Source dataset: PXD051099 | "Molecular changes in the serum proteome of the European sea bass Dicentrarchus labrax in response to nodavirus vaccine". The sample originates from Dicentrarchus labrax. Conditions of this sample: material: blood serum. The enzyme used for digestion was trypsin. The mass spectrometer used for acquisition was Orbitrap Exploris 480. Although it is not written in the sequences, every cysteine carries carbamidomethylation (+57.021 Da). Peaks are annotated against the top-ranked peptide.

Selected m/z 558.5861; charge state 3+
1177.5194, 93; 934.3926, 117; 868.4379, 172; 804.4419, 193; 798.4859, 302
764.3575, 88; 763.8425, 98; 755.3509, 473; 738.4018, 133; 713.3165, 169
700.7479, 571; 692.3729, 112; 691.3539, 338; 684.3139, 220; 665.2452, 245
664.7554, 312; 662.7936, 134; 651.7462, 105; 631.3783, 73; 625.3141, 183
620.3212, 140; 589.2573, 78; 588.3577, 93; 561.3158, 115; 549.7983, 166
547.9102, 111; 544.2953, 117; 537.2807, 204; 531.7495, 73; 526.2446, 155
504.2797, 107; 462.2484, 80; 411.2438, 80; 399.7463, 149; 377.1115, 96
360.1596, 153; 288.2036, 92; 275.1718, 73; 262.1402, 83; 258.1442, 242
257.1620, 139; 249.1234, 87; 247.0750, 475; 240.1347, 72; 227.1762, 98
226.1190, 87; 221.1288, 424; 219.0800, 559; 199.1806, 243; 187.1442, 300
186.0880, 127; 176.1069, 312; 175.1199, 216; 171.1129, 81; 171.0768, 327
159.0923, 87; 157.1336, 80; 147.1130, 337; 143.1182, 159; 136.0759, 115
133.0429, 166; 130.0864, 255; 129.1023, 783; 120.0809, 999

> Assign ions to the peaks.
120.0809 is F immonium | 129.1023 is y(1)-18 | 130.0864 is y(1)-17 | 147.1130 is y(1) | 159.0923 is W immonium | 221.1288 is a(2) | 249.1234 is b(2) | 262.1402 is y(2) | 531.7495 is y(8)(2+) | 589.2573 is y(9)(2+) | 662.7936 is y(10)(2+) | 713.3165 is y(11)(2+) | 763.8425 is y(12)(2+) | 934.3926 is y(7) | 1177.5194 is y(9)

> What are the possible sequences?
1. FTTFDKDQDQWDK [0.99]
Likely also present: DMLAM[Oxidation]AQYR, 2+, precursor 557.75. Ions: 175.1199 is y(1) | 247.0750 is b(2) | 360.1596 is b(3) | 537.2807 is y(4) | 684.3139 is y(5) | 755.3509 is y(6) | 868.4379 is y(7)